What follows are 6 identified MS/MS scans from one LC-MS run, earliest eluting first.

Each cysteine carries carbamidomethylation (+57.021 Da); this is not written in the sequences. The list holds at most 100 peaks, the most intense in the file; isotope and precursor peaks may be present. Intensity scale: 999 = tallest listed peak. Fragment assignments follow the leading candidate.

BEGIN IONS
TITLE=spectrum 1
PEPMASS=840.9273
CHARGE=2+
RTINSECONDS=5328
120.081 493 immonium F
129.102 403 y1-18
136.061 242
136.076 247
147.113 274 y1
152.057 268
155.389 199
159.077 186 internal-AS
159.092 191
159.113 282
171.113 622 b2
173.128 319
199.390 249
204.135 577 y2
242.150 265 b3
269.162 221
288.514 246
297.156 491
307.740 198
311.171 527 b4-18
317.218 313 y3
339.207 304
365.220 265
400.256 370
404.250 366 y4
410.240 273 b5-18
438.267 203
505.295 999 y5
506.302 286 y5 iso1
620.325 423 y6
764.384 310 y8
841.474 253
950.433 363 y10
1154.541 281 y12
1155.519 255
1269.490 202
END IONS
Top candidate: LGASVVGFADGSN(deam)TSLGK
P(correct): 98%

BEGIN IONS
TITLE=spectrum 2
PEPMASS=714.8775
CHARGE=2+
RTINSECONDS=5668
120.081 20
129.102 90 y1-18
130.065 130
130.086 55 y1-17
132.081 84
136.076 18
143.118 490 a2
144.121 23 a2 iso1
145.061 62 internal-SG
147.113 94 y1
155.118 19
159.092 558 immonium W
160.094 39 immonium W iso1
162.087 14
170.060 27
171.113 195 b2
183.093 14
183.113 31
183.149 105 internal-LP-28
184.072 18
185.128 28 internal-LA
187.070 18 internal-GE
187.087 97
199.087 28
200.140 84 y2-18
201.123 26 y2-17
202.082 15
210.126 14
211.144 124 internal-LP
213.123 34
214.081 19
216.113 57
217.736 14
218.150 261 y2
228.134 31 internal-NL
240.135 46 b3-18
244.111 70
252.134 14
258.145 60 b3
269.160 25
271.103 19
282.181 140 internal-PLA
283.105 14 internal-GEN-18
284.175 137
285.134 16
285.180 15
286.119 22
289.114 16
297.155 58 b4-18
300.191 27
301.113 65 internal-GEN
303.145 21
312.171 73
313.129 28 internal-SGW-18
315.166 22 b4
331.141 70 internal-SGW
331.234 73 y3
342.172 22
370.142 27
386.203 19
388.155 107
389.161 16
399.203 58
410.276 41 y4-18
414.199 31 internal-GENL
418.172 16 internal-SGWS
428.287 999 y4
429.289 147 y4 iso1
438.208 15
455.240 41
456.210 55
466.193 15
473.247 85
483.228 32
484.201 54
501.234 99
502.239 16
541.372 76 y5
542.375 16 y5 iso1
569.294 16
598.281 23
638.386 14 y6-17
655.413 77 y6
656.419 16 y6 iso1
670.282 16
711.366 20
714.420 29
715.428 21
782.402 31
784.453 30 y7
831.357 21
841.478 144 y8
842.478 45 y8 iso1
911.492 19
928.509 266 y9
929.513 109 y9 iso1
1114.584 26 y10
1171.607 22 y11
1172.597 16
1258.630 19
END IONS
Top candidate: GLSGWSGENLPLAK
P(correct): 99%

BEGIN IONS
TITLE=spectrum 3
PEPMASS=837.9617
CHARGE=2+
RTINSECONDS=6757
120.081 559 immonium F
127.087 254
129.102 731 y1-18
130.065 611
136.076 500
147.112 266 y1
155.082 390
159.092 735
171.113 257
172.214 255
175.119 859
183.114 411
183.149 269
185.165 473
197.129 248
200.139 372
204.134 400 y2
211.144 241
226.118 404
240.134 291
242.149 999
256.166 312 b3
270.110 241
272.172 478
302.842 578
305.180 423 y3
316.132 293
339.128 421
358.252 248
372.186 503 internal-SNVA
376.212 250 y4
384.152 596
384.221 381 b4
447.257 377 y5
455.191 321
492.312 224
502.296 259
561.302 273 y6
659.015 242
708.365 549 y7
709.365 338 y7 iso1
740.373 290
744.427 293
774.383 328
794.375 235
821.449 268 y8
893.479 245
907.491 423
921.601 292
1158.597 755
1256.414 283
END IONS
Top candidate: AAIQVSNVAIFNAATGK
P(correct): 99%

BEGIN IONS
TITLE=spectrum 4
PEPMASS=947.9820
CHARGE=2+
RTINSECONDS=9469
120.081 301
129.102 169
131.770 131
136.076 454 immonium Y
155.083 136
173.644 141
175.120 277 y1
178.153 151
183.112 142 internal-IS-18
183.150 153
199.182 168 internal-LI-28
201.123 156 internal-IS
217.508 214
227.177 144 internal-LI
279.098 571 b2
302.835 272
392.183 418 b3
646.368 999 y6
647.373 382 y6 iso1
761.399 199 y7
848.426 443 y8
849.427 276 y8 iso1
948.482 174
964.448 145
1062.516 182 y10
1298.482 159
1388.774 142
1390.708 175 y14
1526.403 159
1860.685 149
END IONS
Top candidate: YDLISAAVVDSN(deam)GLLMGR
P(correct): 90%

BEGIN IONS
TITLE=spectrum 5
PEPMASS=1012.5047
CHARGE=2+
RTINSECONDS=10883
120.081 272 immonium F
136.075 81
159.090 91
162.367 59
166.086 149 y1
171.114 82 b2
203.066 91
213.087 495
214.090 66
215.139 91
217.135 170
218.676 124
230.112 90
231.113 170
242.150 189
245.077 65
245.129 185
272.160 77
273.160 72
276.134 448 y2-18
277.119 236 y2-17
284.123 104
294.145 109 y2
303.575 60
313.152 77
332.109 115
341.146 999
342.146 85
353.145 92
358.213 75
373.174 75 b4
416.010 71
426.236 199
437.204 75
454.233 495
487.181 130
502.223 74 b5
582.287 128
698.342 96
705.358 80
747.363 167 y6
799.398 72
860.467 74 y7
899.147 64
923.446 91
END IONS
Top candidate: AVSDEFGLTPFLPDQIQF
P(correct): 85%
Also possible: anything else - 15%

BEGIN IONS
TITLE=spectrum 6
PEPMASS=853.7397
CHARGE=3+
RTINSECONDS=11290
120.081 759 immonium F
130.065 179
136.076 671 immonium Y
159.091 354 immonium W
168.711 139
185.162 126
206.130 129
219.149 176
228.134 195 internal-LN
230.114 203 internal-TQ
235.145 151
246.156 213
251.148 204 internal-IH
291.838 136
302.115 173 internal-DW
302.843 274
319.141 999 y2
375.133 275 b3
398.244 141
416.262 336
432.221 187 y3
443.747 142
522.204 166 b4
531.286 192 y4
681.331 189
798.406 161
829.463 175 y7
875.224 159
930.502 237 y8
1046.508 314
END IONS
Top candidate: MDQFMDWLATQYVTALNVIHY
P(correct): 90%

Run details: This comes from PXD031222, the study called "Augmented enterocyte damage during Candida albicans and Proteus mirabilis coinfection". The study's record names Candida albicans and Proteus mirabilis HI4320. Conditions of this sample: strain: HI4320; medium: KBM cell culture medium; treatment: none (unconditioned medium); time: 5 h. Digested with trypsin. Mass spectrometer used: Q Exactive HF.